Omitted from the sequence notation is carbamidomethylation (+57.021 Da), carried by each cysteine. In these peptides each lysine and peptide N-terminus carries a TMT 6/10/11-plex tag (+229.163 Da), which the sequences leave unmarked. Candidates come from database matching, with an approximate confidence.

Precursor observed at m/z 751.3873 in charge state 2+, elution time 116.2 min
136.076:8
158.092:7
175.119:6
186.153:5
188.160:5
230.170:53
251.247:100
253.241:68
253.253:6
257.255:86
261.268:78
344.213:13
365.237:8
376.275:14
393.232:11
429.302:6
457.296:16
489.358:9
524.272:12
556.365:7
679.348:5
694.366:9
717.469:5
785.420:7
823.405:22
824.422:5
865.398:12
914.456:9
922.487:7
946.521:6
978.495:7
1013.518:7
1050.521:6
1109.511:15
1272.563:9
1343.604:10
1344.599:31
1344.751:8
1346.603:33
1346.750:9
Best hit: YMIGEVQYGGR, probability 80%; YMLGEVQYGGR, probability 10%
Measured neutral mass: 1500.760 Da
Assignments (top candidate): [(230.170, "tag ion"), (524.272, "b2"), (393.232, "b1"), (136.076, "Imm-Y"), (365.237, "a1"), (978.495, "y9"), (158.092, "y1-NH3"), (922.487, "b6"), (175.119, "y1"), (679.348, "y6")]

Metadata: Sample species: Mytilus galloprovincialis. The enzyme used for digestion was trypsin. Spectra were acquired on LTQ Orbitrap Elite.